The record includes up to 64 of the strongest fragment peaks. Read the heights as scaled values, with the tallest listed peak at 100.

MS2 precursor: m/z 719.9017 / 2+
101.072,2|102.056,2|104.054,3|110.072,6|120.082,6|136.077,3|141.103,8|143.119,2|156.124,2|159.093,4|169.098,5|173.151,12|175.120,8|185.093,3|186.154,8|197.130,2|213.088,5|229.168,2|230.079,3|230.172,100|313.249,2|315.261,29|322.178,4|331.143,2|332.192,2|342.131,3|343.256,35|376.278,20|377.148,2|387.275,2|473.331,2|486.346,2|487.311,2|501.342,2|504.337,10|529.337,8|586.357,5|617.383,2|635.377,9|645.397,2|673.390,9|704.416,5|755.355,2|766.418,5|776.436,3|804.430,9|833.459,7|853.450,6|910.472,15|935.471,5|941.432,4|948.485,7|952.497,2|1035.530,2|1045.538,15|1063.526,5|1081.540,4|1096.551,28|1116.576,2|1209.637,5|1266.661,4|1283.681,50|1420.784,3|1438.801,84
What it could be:
#1 [+229.1629]-IWGSMMQK[+229.1629] (near certain)
Molecular formula: C59[13C]8H109N13[15N]2O15S2; Precursor mass error: +0.7 ppm; Bonds covered: 7 of 7; Protein: DUF2059 domain-containing protein (H16_A0790, Q0KDI4); Cleavage: one end was not made by the enzyme
Ion assignments:
376.278  y1
504.337  y2
635.377  y3
766.418  y4
853.450  y5
910.472  y6
1096.551  y7
343.256  b1
529.337  b2
586.357  b3
673.390  b4
804.430  b5
935.471  b6
1063.526  b7
487.311  y2-NH3
315.261  a1
501.342  a2
645.397  a4
776.436  a5
1035.530  a7
1438.801  prec
331.143  WGS internal
101.072  Imm-Q
104.054  Imm-M
159.093  Imm-W
230.172  cleaved tag

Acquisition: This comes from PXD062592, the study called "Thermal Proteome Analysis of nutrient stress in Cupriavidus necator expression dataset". Source species: Cupriavidus necator H16. Experimental condition: strain: H16; material: cells. The sample was digested using trypsin. The data come from Q Exactive. Note that fragments of known charge are reported as if singly charged.